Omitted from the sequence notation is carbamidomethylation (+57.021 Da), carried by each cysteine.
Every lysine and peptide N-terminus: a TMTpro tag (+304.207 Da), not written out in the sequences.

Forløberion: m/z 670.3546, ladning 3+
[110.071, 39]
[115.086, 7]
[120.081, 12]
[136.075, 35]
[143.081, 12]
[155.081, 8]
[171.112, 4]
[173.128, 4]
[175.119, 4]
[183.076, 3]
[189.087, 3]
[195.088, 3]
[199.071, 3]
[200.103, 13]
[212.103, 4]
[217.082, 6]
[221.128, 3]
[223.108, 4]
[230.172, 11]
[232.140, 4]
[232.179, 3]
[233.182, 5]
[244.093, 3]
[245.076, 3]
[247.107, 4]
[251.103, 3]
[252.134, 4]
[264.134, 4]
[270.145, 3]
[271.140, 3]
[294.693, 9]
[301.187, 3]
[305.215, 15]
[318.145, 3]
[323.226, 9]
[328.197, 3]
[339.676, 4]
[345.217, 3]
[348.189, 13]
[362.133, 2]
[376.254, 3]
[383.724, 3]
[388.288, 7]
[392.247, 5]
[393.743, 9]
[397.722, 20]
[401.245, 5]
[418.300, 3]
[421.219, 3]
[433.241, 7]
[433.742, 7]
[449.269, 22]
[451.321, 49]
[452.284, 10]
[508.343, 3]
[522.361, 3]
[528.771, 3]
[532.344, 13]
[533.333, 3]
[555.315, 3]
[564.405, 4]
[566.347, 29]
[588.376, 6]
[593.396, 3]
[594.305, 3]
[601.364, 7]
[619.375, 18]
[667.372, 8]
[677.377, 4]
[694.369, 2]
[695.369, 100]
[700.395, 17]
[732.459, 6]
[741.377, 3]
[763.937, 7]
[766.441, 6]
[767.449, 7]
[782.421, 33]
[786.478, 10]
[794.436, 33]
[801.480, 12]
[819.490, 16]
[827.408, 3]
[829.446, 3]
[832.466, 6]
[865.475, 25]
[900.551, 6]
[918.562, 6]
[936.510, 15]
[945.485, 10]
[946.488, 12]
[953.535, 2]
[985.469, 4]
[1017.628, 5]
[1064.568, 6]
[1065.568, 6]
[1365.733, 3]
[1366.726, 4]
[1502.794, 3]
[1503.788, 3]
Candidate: FNEVAAQYSEDK
Probability correct: 99%
Mods: only the fixed ones | Chemical formula: C77[13C]14H139N17[15N]4O29 | Monoisotopic mass: 2008.0399 Da | Error: +1.0 ppm | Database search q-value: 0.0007 | Organism: Homo sapiens | Neutral mass: 2008.042 Da | Order taken from the database: N2-E3, S9-E10
Explained peaks:
- 451.321: y1
- 566.347: y2
- 782.421: y4
- 945.485: y5
- 452.284: b1
- 695.369: b3
- 794.436: b4
- 865.475: b5
- 936.510: b6
- 1064.568: b7
- 677.377: y3-H2O
- 667.372: a3
- 766.441: a4
- 115.086: internal AA-CO
- 143.081: internal AA
- 171.112: internal VA
- 189.087: internal SE-CO
- 199.071: internal SE-H2O
- 200.103: internal AQ
- 217.082: internal SE
- 223.108: internal YS-CO
- 244.093: internal NE
- 245.076: internal ED
- 251.103: internal YS
- 271.140: internal AAQ
- 120.081: immonium F
- 136.075: immonium Y
- 305.215: intact tag
- 946.488: y5 iso1
- 1065.568: b7 iso1

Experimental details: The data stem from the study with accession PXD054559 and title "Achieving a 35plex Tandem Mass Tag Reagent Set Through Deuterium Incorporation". The origin of the sample is Homo sapiens. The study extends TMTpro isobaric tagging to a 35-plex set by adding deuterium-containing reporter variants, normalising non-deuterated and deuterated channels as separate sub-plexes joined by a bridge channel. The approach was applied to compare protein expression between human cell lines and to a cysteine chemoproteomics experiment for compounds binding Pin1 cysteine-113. Sample details: material: cells. Protease used: trypsin. The peptide ions were fragmented by HCD.